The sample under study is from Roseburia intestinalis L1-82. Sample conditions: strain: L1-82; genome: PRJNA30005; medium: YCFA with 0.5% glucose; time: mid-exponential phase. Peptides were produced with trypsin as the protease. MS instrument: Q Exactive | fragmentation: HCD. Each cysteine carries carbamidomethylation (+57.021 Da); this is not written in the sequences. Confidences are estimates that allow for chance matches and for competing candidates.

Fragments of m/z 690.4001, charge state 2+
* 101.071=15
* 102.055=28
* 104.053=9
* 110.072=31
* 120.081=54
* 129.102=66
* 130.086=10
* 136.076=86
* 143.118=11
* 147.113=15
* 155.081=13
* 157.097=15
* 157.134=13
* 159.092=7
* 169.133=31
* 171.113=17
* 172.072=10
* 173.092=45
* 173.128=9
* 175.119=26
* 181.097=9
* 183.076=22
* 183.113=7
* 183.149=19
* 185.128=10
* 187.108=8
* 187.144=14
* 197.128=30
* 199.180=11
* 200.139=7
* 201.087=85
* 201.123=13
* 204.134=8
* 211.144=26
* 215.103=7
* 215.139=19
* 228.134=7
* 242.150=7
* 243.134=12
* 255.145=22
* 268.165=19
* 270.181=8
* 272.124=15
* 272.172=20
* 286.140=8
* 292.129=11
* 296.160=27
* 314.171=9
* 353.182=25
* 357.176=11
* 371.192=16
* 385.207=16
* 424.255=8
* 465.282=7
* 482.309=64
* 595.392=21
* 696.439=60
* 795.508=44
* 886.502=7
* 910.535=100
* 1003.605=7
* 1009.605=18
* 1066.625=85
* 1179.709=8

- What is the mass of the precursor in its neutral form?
  1378.786 Da, the result of (m/z minus 1.00728) times 2.

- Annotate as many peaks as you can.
  y8 (910.535), b2 (201.087), y10 (1066.625), GV-CO internal (129.102), y4 (482.309), y6 (696.439), a2 (173.092), y7 (795.508), TL-H2O internal (197.128), a1 (102.055), b3-H2O (296.160), y1 (175.119), LP internal (211.144), b4-H2O (353.182), y2-NH3 (255.145), b2-H2O (183.076), y5 (595.392), y2 (272.172), TL internal (215.139), LP-CO internal (183.149), y9 (1009.605), IG internal (171.113), IGVD internal (385.207), b4 (371.192), GVD internal (272.124), GV internal (157.097), TL-CO internal (187.144), VT internal (201.123), AI-CO internal (157.134), IG-CO internal (143.118), AI internal (185.128), b3 (314.171), VT-CO internal (173.128), VD-CO internal (187.108), y11 (1179.709), IGV internal (270.181), AIG internal (242.150), y4-NH3 (465.282), VT-H2O internal (183.113), VD internal (215.103)

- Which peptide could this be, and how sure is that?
  EAIGVDVTLPLPR
P(correct): 99%